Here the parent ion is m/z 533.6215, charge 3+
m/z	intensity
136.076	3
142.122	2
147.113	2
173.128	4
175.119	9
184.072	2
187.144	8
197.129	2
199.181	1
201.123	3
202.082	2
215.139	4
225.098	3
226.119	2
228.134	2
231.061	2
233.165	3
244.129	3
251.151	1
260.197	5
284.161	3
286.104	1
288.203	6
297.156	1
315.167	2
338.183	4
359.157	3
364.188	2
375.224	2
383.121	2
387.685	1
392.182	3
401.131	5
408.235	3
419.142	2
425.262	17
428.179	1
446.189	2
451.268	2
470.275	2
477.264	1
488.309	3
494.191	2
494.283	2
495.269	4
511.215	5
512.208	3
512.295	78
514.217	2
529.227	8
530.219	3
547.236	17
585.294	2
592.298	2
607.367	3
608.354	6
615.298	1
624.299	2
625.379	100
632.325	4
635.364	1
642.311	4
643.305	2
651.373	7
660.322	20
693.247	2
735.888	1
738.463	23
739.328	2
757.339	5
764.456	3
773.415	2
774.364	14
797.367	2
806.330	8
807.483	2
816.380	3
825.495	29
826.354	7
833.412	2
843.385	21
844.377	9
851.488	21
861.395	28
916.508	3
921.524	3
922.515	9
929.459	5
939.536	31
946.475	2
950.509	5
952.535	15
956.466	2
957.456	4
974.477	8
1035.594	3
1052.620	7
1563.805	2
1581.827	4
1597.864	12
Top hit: KDDSTINSLLSHLR
ID confidence: 99%
Modifications: none; Formula: C67H115N21O24; Intensity explained: 75%; Stretches of unproven order: none
Marked peaks: int. SL-28 (173.128), y1 (175.119), int. NS-18 (184.072), int. TI-28 (187.144), int. TI-18 (197.129), int. SL (201.123), int. NS (202.082), int. TI (215.139), int. SH (225.098), b2-18 (226.119), int. IN (228.134), int. DD (231.061), b2 (244.129), int. HL (251.151), y2 (288.203), int. INS-18 (297.156), int. INS (315.167), int. LSH (338.183), b3 (359.157), b7^2+ (387.685), y3-17 (408.235), int. DDST (419.142), y3 (425.262), b4-18 (428.179), b4 (446.189), int. LLSH (451.268), y8^2+ (470.275), y4-18 (494.283), y4-17 (495.269), y4 (512.295), b5-18 (529.227), b5 (547.236), y5-18 (607.367), y5-17 (608.354), y5 (625.379), a6 (632.325), b6-18 (642.311), b6 (660.322), y13^2+ (735.888), y6 (738.463), b7-17 (757.339), b7 (774.364), y7-18 (807.483), y7 (825.495), b8-18 (843.385), b8 (861.395), y8-18 (921.524), y8-17 (922.515), y8 (939.536), b9-18 (956.466), b9-17 (957.456), b9 (974.477), y9-17 (1035.594), y9 (1052.620)

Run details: Sample details: organism: Cuerna striata; material: spermatostyles (pooled from several males); extract: SDS-PAGE gel slice, in-gel tryptic digest; fraction: gel slice 4. Protein digestion was performed with trypsin. Which instrument? Orbitrap Fusion Lumos.